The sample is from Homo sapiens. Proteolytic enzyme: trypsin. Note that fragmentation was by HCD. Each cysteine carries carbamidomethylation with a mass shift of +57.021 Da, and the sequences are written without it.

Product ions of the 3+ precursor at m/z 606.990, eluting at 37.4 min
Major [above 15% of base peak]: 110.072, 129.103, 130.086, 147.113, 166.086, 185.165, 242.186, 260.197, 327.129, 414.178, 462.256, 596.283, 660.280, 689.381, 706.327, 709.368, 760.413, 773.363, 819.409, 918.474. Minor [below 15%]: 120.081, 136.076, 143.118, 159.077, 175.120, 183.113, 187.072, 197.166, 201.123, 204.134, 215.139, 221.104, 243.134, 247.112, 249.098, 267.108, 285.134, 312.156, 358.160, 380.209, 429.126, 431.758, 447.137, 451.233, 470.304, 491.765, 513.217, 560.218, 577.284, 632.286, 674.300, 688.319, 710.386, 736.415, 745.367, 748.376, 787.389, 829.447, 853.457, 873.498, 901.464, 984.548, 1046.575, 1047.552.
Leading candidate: STMKPVQ[Deamidated]KVLEDSDLK (90%) / STMKPVQKVLEDSDLK with an M+1 precursor (10%)
The 1 Da shift has two readings: isotope or deamidation.
Theoretical neutral mass: 1817.9445 Da
Cleavages seen: 8 of 15
From protein: Endoplasmic reticulum chaperone BiP (HSPA5, P11021)
Position in protein: 337-352
Assigned peaks (top candidate): y1 +K (147.113), y2 +L (260.197), y4 +SD (462.256), y5 +D (577.284), y6 +E (706.327), y7 +L (819.409), y8 +V (918.474), y9 +K (1046.575), y1-H2O (129.103), y1-NH3 (130.086), y2-H2O (242.186), y6-H2O (688.319), y8-NH3(2+) (451.233), int. LED (358.160), int. EDSD (447.137)